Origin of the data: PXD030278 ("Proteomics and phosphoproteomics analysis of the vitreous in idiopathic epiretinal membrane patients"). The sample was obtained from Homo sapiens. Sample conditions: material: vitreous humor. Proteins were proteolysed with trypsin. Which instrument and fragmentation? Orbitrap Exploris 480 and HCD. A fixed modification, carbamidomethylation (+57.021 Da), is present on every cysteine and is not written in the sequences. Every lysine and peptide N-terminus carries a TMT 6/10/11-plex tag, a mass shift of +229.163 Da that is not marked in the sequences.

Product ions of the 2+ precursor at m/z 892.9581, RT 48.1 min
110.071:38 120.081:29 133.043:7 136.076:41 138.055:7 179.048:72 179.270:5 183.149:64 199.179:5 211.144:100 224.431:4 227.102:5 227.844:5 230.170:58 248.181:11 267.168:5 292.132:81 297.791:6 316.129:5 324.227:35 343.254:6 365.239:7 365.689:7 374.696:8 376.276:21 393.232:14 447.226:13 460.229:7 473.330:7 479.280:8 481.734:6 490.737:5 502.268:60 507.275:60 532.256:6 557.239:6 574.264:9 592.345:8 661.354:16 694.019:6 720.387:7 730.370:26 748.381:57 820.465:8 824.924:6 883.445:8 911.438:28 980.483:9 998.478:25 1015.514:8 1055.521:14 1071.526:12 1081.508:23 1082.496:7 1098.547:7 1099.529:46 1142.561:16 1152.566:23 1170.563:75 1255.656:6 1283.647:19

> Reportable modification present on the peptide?
No reportable modification.

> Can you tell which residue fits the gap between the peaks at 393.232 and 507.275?
The peaks are 114.043 apart, matching asparagine (N) with residue mass 114.043.

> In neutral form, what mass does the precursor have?
1783.902 Da, the result of (m/z minus 1.00728) times 2.

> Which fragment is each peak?
133.043 Imm-C(cam), 136.076 Imm-Y, 179.048 y1, 183.149 internal IP-CO, 211.144 internal IP, 230.170 cleaved tag, 292.132 y2, 324.227 internal IPL, 365.239 a1, 393.232 b1, 479.280 a2, 502.268 y4, 507.275 b2, 661.354 b4, 720.387 a5, 730.370 b5-H2O, 748.381 b5, 883.445 a6, 911.438 b6, 998.478 b7, 1071.526 a8, 1081.508 b8-H2O, 1082.496 b8-NH3, 1099.529 b8, 1142.561 a9, 1170.563 b9, 1255.656 a10, 1283.647 b10

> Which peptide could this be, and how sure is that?
YNPGSYSTAIPLLC, 0.99